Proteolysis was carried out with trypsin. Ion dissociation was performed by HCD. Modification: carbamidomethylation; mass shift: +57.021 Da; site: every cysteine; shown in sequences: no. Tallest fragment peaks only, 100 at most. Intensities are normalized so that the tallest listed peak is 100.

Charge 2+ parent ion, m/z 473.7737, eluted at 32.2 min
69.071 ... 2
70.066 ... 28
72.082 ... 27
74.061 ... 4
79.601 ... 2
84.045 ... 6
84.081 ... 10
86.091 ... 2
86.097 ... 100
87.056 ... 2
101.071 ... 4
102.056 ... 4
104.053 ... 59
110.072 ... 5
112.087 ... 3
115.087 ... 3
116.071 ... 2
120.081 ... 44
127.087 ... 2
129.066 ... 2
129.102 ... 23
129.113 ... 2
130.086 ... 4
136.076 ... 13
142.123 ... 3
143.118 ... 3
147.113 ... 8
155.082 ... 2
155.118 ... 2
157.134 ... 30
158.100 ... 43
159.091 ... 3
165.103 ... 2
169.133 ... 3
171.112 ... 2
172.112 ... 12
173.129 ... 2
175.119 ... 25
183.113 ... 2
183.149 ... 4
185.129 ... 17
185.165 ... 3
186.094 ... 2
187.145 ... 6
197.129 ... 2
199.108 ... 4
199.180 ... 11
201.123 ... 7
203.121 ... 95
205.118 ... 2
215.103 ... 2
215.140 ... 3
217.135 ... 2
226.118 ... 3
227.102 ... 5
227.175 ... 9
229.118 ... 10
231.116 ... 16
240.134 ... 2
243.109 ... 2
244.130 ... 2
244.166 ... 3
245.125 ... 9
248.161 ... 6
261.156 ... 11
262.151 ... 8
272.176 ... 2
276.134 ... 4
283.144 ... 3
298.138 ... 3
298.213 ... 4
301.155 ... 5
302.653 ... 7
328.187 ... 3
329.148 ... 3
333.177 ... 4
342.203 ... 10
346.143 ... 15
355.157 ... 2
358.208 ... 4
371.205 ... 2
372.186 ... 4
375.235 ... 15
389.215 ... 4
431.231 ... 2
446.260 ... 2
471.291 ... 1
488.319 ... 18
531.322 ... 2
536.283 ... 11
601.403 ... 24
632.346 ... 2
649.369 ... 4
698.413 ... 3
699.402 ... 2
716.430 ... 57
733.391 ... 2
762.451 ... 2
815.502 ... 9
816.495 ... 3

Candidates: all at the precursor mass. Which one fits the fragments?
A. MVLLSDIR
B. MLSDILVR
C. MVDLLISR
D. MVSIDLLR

Answer: C

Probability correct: 0.99
Interpreted peaks:
m/z 175.12: y1
m/z 262.15: y2
m/z 375.24: y3
m/z 488.32: y4
m/z 601.40: y5
m/z 716.43: y6
m/z 815.50: y7
m/z 231.12: b2
m/z 346.14: b3
m/z 245.13: y2-NH3
m/z 358.21: y3-NH3
m/z 471.29: y4-NH3
m/z 698.41: y6-H2O
m/z 699.40: y6-NH3
m/z 203.12: a2
m/z 173.13: int(IS-CO)
m/z 183.11: int(IS-H2O)
m/z 199.18: int(LL-CO)
m/z 201.12: int(IS)
m/z 215.10: int(VD)
m/z 227.18: int(LL)
m/z 229.12: int(DL)
m/z 328.19: int(VDL)
m/z 342.20: int(DLL)
m/z 72.08: imm. V
m/z 86.10: imm. L/I
m/z 104.05: imm. M
m/z 112.09: imm. R-NH3
m/z 129.11: imm. R
Probably mixed in: ALLIFQNK [z=2] - y1 147.11, b2 185.13, y2 261.16, b3 298.21, y3 389.22, y4 536.28, y5 649.37, y6 762.45